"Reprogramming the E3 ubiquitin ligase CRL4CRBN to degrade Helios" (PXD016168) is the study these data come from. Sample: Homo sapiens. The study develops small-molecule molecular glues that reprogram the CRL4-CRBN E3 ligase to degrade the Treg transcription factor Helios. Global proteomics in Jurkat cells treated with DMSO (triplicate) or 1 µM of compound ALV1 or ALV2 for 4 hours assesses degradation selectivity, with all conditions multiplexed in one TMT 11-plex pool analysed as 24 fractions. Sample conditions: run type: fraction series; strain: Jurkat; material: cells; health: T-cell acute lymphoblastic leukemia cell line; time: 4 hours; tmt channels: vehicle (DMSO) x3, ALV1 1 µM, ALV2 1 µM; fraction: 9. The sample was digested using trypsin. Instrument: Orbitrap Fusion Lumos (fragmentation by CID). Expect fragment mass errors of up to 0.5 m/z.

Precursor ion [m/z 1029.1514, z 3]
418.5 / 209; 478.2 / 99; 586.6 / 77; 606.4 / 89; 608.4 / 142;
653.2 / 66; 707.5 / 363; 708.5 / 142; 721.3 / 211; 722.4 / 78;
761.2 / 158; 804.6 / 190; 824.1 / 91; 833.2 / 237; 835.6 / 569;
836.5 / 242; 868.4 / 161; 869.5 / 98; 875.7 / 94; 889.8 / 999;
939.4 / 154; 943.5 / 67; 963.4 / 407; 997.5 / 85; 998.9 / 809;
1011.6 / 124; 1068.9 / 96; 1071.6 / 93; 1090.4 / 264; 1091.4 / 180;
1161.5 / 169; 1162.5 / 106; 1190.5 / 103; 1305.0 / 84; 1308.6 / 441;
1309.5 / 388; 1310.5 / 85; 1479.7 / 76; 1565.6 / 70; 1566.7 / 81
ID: [+229.1629]-VHAAVQPGSLDSESGIFAC[+47.9847]AFDQSESR
Confidence in the match: high
Competing matches: -
Mods: a TMT 6/10/11-plex tag on the N-terminus and trioxidation on C19
Molecular formula: C127[13C]4H202N35[15N]O48S
Calculated mass: 3084.4297 Da
Mass error: +0.8 ppm
Bond coverage: 15 of 26
Species: Homo sapiens
Observed mass: 3084.432 Da
Residues whose order the peaks leave open: V1-A4, P7-D11, S12-E13, S24-R27
Peaks accounted for:
418.5 b6++
478.2 y4
606.4 y5
608.4 b4
653.2 b11++
707.5 b5
708.5 b5 M+1
721.3 y6
722.4 y6 M+1
761.2 b13++
804.6 b14++
824.1 b15-H2O++
833.2 b15++
835.6 b6
836.5 b6 M+1
868.4 y7
869.5 y7 M+1
889.8 b16++
939.4 y8
963.4 b17++
998.9 b18++
1090.4 y9
1091.4 y9 M+1
1161.5 y10
1162.5 y10 M+1
1305.0 b23++
1308.6 y11
1309.5 y11 M+1
1565.6 y14
1566.7 y14 M+1